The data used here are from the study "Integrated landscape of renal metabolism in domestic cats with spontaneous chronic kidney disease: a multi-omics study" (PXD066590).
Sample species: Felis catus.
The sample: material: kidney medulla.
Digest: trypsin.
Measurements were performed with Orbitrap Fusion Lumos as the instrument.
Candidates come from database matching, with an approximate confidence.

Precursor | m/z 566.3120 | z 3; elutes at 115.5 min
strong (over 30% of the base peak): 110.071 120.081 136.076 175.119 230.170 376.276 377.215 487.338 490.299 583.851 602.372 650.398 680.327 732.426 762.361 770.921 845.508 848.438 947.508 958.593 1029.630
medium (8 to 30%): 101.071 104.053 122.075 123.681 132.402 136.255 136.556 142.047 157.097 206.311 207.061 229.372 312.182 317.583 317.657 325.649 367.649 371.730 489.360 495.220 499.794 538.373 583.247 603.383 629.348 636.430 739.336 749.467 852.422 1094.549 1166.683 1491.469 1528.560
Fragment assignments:
175.119,y(1) +R
377.215,y(3) +TT
490.299,y(4) +L
603.383,y(5) +I
732.426,y(6) +E
845.508,y(7) +I
958.593,y(8) +L
1029.630,y(9) +A
1166.683,y(10) +H
583.851,y(10)++
770.921,y(14)++
157.097,b(2) +GV
739.336,b(8)
852.422,b(9) +L
1094.549,b(11) +IE
325.649,b(7)-H2O++
110.071,imm. H
Candidate: GVGTSEHALIEILTTR (confident)
Mods: none; Error: -0.8 ppm; Cleavages seen: 10 of 15; Protein match: Annexin (ANXA3, A0ABI7Z9A7); Location: 251-266; Order not fixed by the main ion series: G1-V2, G3-E6